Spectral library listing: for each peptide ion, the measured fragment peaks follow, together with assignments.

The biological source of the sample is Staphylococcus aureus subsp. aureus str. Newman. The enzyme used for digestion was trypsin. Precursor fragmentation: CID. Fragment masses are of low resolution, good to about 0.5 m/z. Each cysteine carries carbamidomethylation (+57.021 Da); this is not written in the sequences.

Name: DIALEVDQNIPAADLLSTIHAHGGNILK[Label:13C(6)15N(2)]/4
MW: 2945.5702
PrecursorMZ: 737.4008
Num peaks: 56
229.0 15
300.1 34 b3
413.3 18
542.3 41 b5
553.4 13
556.6 15
570.4 17
585.2 15
612.8 267 y18(3+)
613.6 37
628.5 33 y12(2+)
641.4 27 b6
642.5 14 b6+i
650.5 19
662.9 15
676.3 21
680.6 56
681.4 17
682.5 10
684.8 29
685.6 25
699.4 18
719.6 21
725.4 45
764.6 18
769.8 35
770.7 10
796.9 25
799.3 38
802.8 156 y23(3+)
821.0 20
834.3 46
835.1 12
839.9 67
845.8 184 y24(3+)
868.9 25
870.2 36 y17(2+)
877.7 27
883.6 153 y25(3+)
884.6 22
901.7 11
907.0 133 y26(3+)
907.6 51
909.9 15
918.8 999 y18(2+)
919.6 170
975.2 46 y19(2+)
981.5 12
998.5 84 b9
999.5 35 b9+i
1032.1 30 y20(2+)
1032.9 44
1096.7 11
1111.6 53 b10
1112.6 20 b10+i
1154.0 20
Certainty: 99%

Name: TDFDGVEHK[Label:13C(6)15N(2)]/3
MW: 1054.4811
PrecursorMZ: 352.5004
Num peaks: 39
129.0 22
155.2 11
171.0 52
173.2 13
189.1 57 a2
199.1 24 b2-H2O
217.1 112 b2
235.1 14
263.1 31
289.2 146 y5(2+)
292.2 13
295.2 11
330.3 17
331.6 17
334.2 25
337.5 17
340.6 74
343.0 20
343.8 24
345.9 12
346.7 13
397.4 15
403.3 30 y3-H2O
411.3 97 y7-H2O(2+)
420.3 999 y7(2+)
421.2 66
426.3 15
451.2 15
460.3 15
461.3 17
468.8 76 y8-H2O(2+)
476.4 17
477.8 705 y8(2+)
479.1 36 b4
490.8 12
497.8 14
536.2 26 b5
577.4 41 y5
692.4 18 y6
Certainty: 99%

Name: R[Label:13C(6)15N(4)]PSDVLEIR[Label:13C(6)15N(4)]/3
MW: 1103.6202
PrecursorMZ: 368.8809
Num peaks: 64
137.1 94
155.1 59
175.2 50
185.1 253 y1
199.2 346
200.2 67
219.2 41
223.2 54
227.2 359
228.2 82
251.2 120
256.2 48
269.3 77
270.6 197
282.4 50
283.2 76 b5(2+)
288.2 69
298.3 97 y2
311.2 40
320.3 51 y5(2+)
334.3 132 b3-NH3
337.5 66
339.0 50
339.9 235 b6(2+)
346.9 44
347.8 60
350.4 164
351.3 394 b3
352.3 53 b3+i
353.5 77
356.4 58
357.0 44
359.5 436
360.4 222
397.4 48
402.3 50
403.5 43
404.3 137 b7(2+)
416.3 79
417.4 42
422.3 46
426.3 40
427.3 350 y3
430.4 50
439.0 999
439.8 129
453.0 48
460.5 109
466.4 163 b4
473.0 78
474.4 44
487.4 166
489.4 94
495.6 387
496.4 66
509.4 723
510.4 301
540.5 207 y4
564.4 108
565.4 335 b5
566.5 53 b5+i
573.4 49
600.4 93
678.6 43 b6
Certainty: 99%

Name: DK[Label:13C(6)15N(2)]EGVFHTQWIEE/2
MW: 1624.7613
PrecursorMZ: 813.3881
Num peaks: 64
259.1 84
277.2 45 y2
494.4 52
537.3 86 b5
576.3 70 y4
601.7 47
610.6 66
617.8 48
618.9 172 b10(2+)
641.4 46
648.5 50
652.7 99
658.1 62
661.5 213
666.5 258 b6-H2O or b11-H2O(2+)
674.2 94
675.4 597 b11(2+)
676.1 98
682.3 95
683.4 103
684.4 147 b6
704.4 56 y5
716.7 72
722.2 91
725.8 136
730.9 231
731.5 81
735.7 54
740.0 999 b12(2+)
745.7 67
749.1 98
751.7 175
755.8 179
764.4 52
768.6 105
769.5 85
777.6 51
781.8 57
785.6 47
786.7 972
790.6 86
791.7 45
794.6 299
795.6 419
796.5 57
804.2 213
821.6 59 b7
856.6 48
922.7 71 b8
942.5 248 y7
949.6 58
1032.7 58 b9-H2O
1050.7 252 b9
1089.7 231 y8
1090.7 54 y8+i
1098.8 53
1125.7 45
1227.7 49 y10-H2O
1236.7 233 b10
1245.7 125 y10
1331.7 61 b11-H2O
1349.8 411 b11
1350.6 65 b11+i
1374.8 70 y11
Certainty: 99%

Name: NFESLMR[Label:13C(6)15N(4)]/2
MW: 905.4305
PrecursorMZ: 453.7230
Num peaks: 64
175.1 16
185.1 32 y1
217.1 35
225.2 21
234.1 326 a2
242.1 77
245.1 19
262.1 269 b2
263.2 13
299.3 18
316.3 90 y2
338.4 13
373.0 13
374.2 25 b3-NH3
378.5 63
387.8 18
391.3 118 b3
396.7 125 y6(2+)
397.4 21
401.7 15
409.3 22
417.6 19
418.3 15
422.4 15
425.4 18
427.5 17
428.7 15
429.3 58 y3
431.4 18
433.1 26
436.1 288
436.8 44
444.6 270 precursor-H2O(2+)
445.3 293
460.5 15
461.3 23 b4-NH3
474.5 56
475.4 32
478.3 21 b4
510.7 76
511.5 18
515.4 38
516.4 350 y4
528.2 107
528.9 20
566.1 15
567.2 41
573.1 137
574.1 45
577.5 23
591.3 18
621.5 47
622.6 33
623.6 13
627.5 52 y5-H2O
644.6 67
645.5 999 y5
646.5 14 y5+i
664.5 281
665.6 105
705.5 27
722.6 25
792.6 41 y6
802.5 96
Certainty: 99%